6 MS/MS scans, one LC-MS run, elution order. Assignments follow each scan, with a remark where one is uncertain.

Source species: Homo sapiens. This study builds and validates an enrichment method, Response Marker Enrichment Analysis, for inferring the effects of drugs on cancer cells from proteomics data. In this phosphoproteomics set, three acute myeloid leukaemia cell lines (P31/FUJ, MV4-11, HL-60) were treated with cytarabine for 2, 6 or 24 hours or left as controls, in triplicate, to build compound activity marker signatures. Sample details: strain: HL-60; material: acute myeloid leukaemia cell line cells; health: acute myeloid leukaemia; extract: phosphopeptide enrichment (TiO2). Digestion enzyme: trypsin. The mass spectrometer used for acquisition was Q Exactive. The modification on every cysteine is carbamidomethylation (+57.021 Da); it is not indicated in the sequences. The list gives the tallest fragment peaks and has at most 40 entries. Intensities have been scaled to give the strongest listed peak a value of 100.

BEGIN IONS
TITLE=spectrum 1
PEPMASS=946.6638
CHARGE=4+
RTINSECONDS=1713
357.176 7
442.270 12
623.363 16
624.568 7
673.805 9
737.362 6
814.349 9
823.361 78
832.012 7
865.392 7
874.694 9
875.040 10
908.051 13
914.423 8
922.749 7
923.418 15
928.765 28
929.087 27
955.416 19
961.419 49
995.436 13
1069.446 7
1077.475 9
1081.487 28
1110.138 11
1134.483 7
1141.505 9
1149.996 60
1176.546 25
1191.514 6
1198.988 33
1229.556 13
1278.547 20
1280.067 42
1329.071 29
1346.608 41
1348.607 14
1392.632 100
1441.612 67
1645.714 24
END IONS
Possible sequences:
1. VGVEASEETPQTSSSSARPGT[Phospho]PSDHQSQEASQFER - 0.35
2. VGVEASEETPQTSSS[Phospho]SARPGTPSDHQSQEASQFER - 0.20
3. VGVEASEETPQTSSSS[Phospho]ARPGTPSDHQSQEASQFER - 0.20
4. VGVEASEETPQTSS[Phospho]SSARPGTPSDHQSQEASQFER - 0.05
Localization is not certain.
Fragment assignments under the best match: 357.176 -> internal-GVEA | 673.805 -> y11++ | 737.362 -> y6 | 814.349 -> y14-H2O++ | 823.361 -> y14++ | 961.419 -> y26+++ | 1081.487 -> y9 | 1110.138 -> y30+++ | 1191.514 -> y21++ | 1229.556 -> y23-H3PO4++ | 1278.547 -> y23++ | 1280.067 -> y24-H3PO4++ | 1329.071 -> y24++ | 1346.608 -> y11 | 1392.632 -> y26-H3PO4++ | 1441.612 -> y26++ | 1645.714 -> y14

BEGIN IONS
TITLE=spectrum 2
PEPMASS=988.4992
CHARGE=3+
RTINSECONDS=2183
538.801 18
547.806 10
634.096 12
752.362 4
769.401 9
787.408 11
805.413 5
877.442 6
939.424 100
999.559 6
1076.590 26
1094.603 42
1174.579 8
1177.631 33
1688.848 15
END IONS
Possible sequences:
1. VSKPSQLQAHTPASQQT[Phospho]PPLPPYASPR - 0.40
2. VSKPSQLQAHTPAS[Phospho]QQTPPLPPYASPR - 0.15
3. VSKPSQLQAHT[Phospho]PASQQTPPLPPYASPR - 0.05
Localization is not certain.
Fragment assignments under the best match: 538.801 -> b10++ | 547.806 -> y10++ | 769.401 -> y7-H2O | 787.408 -> y7 | 1076.590 -> b10 | 1094.603 -> y10 | 1177.631 -> b11 | 1688.848 -> b16

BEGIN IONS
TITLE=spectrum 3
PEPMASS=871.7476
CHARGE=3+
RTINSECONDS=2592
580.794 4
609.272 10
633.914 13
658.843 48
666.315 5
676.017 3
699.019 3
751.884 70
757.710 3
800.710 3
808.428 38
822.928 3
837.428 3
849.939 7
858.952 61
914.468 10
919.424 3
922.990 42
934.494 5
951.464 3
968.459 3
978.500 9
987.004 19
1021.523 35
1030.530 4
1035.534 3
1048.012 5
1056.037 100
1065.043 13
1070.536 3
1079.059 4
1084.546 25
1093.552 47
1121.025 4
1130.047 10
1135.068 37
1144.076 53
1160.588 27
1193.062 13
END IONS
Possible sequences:
1. EVTGSS[Phospho]QQTLWRPEGTQSTATLR - 0.60
2. EVTGS[Phospho]SQQTLWRPEGTQSTATLR - 0.35
Localization is not certain.
Fragment assignments under the best match: 580.794 -> y11++ | 658.843 -> y12++ | 751.884 -> y13++ | 808.428 -> y14++ | 849.939 -> y15-H2O++ | 858.952 -> y15++ | 914.468 -> y16-NH3++ | 922.990 -> y16++ | 934.494 -> y9 | 978.500 -> y17-NH3++ | 987.004 -> y17++ | 1021.523 -> y18-H3PO4++ | 1065.043 -> y19-H3PO4++ | 1093.552 -> y20-H3PO4++ | 1144.076 -> y21-H3PO4++ | 1160.588 -> y11 | 1193.062 -> y21++

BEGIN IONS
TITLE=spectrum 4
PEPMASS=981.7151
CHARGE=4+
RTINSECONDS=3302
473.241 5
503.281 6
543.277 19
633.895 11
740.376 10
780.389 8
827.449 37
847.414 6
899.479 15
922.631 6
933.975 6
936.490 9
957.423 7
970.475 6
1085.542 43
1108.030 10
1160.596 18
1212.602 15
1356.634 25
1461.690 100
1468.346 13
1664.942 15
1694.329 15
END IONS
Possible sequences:
1. LDHINFPVFEPSTPDPAPAKNESS[Phospho]PAPPDSDADKLK - 0.35
2. LDHINFPVFEPSTPDPAPAKNES[Phospho]SPAPPDSDADKLK - 0.10
3. LDHINFPVFEPST[Phospho]PDPAPAKNESSPAPPDSDADKLK - 0.10
Localization is not certain.
Fragment assignments under the best match: 473.241 -> internal-PVFE | 543.277 -> y10++ | 740.376 -> b6 | 936.490 -> b8 | 970.475 -> y9-H2O | 1085.542 -> y10 | 1108.030 -> y21++ | 1212.602 -> b10 | 1356.634 -> y26++

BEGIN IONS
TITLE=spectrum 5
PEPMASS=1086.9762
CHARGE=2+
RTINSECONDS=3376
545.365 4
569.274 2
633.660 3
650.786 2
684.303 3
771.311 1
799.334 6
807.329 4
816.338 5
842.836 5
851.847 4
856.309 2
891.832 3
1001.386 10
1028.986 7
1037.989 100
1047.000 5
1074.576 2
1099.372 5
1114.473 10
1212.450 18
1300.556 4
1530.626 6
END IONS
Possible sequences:
1. RGTGQS[Phospho]DDSDIWDDTALIK - 0.75
2. RGT[Phospho]GQSDDSDIWDDTALIK - 0.25
Localization is not certain.
Fragment assignments under the best match: 545.365 -> y5 | 569.274 -> b6-H3PO4 | 650.786 -> b12-H3PO4++ | 684.303 -> b7-H3PO4 | 799.334 -> b8-H3PO4 | 816.338 -> b15-H3PO4++ | 851.847 -> b16-H3PO4++ | 856.309 -> b15-H2O++ | 891.832 -> b16-H2O++ | 1001.386 -> b10-H3PO4 | 1037.989 -> parent-H3PO4++ | 1074.576 -> y9 | 1099.372 -> b10 | 1114.473 -> b11-H3PO4 | 1212.450 -> b11 | 1300.556 -> b12-H3PO4 | 1530.626 -> b14-H3PO4

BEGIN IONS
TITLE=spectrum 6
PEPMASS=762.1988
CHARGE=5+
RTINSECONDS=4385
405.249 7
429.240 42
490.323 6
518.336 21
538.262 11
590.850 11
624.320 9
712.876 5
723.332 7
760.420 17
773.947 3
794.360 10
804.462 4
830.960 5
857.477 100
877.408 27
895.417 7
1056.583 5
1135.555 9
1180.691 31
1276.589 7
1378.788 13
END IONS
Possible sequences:
1. AS[Phospho]PATQPPPLLPPSATGPDATVGGPAPTPLLPPSATASVK - 0.35
2. ASPAT[Phospho]QPPPLLPPSATGPDATVGGPAPTPLLPPSATASVK - 0.10
3. ASPATQPPPLLPPS[Phospho]ATGPDATVGGPAPTPLLPPSATASVK - 0.05
Localization is not certain.
Fragment assignments under the best match: 405.249 -> internal-PPPL | 429.240 -> y9++ | 518.336 -> internal-PPPLL | 538.262 -> b6-H3PO4 | 590.850 -> y12++ | 760.420 -> y8 | 773.947 -> y16++ | 830.960 -> y18++ | 857.477 -> y9 | 1135.555 -> b11-H2O | 1180.691 -> y12 | 1378.788 -> y14